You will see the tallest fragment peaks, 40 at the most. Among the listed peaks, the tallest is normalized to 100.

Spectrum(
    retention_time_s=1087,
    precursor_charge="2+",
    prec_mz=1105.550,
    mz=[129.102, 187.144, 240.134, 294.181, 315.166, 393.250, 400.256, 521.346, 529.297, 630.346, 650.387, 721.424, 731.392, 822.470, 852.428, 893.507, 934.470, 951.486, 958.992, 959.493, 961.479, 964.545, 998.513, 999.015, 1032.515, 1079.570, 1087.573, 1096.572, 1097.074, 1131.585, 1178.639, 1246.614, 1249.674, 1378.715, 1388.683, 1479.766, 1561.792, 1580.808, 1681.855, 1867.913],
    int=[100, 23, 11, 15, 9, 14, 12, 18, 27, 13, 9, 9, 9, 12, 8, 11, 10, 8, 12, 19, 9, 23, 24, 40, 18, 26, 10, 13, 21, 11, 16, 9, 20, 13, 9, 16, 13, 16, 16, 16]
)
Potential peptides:
  C[+57.0215]VFELPAENAKPHDVEINK - 60%
Measured neutral mass: 2209.085 Da
Annotation:
129.102 y1-H2O
934.470 y8-NH3
951.486 y8
1032.515 b18++
1079.570 y9
1561.792 y14
Probable second peptide in the scan: TLKGETTTEAVDAATAEKVFK [z=2] - y2 294.181, y3 393.250, b4 400.256, y4 521.346, b5 529.297, b6 630.346, y5 650.387, y6 721.424, b7 731.392, y7 822.470, y8 893.507, b9 961.479, y9 964.545, b11 1131.585, y11 1178.639, b12 1246.614, y12 1249.674, y13 1378.715, b14 1388.683, y14 1479.766, y15 1580.808, y16 1681.855

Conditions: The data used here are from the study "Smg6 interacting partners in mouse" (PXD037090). Species of origin: Mus musculus. The study asks how the NMD endonuclease SMG6 acts in male germ cells and whether it links to the chromatoid body and the piRNA pathway. Testis lysates from adult mice were immunoprecipitated with anti-SMG6, anti-SMG7 or rabbit IgG control, and the bound proteins were identified by mass spectrometry. Adult mouse testis lysate in nondenaturing buffer; IP with anti-SMG6, anti-SMG7 or rabbit IgG on Dynabeads Protein G; washed; nanoLC (C18, 30 min gradient) Orbitrap MS with HCD data-dependent acquisition. Experimental condition: material: chromatoid body from testis; genotype: Smg6 germ-cell conditional knockout (Ngn3-Cre); extract: DDX4 immunoprecipitation (chromatoid body isolation). Enzyme: trypsin. Fragmentation by HCD; spectra measured on LTQ Orbitrap Elite.